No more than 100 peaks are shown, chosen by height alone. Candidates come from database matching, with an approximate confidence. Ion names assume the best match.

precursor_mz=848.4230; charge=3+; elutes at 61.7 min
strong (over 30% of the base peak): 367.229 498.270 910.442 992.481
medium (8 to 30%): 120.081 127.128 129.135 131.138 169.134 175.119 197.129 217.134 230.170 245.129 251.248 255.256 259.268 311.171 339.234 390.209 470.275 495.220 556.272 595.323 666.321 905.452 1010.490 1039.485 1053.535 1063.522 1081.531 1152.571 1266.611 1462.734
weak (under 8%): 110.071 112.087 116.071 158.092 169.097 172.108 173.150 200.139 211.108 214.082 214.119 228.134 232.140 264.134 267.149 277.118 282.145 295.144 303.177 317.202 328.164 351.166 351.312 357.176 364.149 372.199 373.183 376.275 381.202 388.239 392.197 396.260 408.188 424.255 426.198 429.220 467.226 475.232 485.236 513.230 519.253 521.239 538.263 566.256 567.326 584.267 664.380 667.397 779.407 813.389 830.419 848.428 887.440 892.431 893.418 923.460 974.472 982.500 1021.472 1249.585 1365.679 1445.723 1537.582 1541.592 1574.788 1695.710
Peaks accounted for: 175.119 = y1 +R; 232.140 = y2 +G; 303.177 = y3 +A; 390.209 = y4 +S; 519.253 = y5 +E; 666.321 = y6 +F; 813.389 = y7 +F; 910.442 = y8 +P; 1039.485 = y9 +E; 1152.571 = y10 +L; 1266.611 = y11 +N; 1365.679 = y12 +V; 1462.734 = y13 +P; 367.229 = b1 +[TMT6plex]-H; 498.270 = b2 +M; 595.323 = b3 +P; 779.407 = b5 +PS; 923.460 = b7 +SG; 1010.490 = b8 +S; 1081.531 = b9 +A; 158.092 = y1-NH3; 372.199 = y4-H2O; 373.183 = y4-NH3; 892.431 = y8-H2O; 893.418 = y8-NH3; 1021.472 = y9-H2O; 1249.585 = y11-NH3; 381.202 = b5-H2O 2+; 905.452 = b7-H2O; 992.481 = b8-H2O; 1063.522 = b9-H2O; 339.234 = a1; 470.275 = a2; 567.326 = a3; 982.500 = a8; 1053.535 = a9; 848.428 = prec 3+; 169.097 = int. AP; 169.134 = int. PV-CO; 197.129 = int. PV; 200.139 = int. NL-CO; 214.119 = int. VN; 217.134 = int. PF-CO; 228.134 = int. NL; 245.129 = int. PF; 264.134 = int. PPS-H2O; 267.149 = int. FF-CO; 277.118 = int. FE; 282.145 = int. PPS; 295.144 = int. FF; 311.171 = int. PVN; 357.176 = int. NLE; 364.149 = int. FES; 392.197 = int. PFF; 424.255 = int. PVNL; 426.198 = int. PPSSG; 513.230 = int. PPSSGS; 521.239 = int. EPFF; 110.071 = H immonium; 112.087 = R-NH3 immonium; 120.081 = F immonium; 230.170 = tag ion; 127.128 = reporter; 129.135 = reporter; 131.138 = reporter
Candidate peptides:
* [TMT6plex]-HMPPSSGSAPVNLEPFFESAGR, 0.99
Mods: a TMT 6/10/11-plex tag on the N-terminus
Calculated monoisotopic mass: 2542.2477 Da
Precursor mass error: -0.2 ppm
Explained intensity: 81%
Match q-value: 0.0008
Protein match: p54 protein (p54, O49927)
Order not fixed by the main ion series: P4-S5, S6-G7

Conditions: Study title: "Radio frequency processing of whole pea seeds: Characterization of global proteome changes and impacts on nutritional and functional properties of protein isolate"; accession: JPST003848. The sample under study is from Lathyrus oleraceus subsp. oleraceus. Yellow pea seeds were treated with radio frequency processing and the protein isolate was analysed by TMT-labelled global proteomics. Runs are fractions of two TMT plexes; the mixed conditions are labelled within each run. Conditions of this sample: material: seed protein isolate. The peptides result from digestion with trypsin. Instrument | Q Exactive.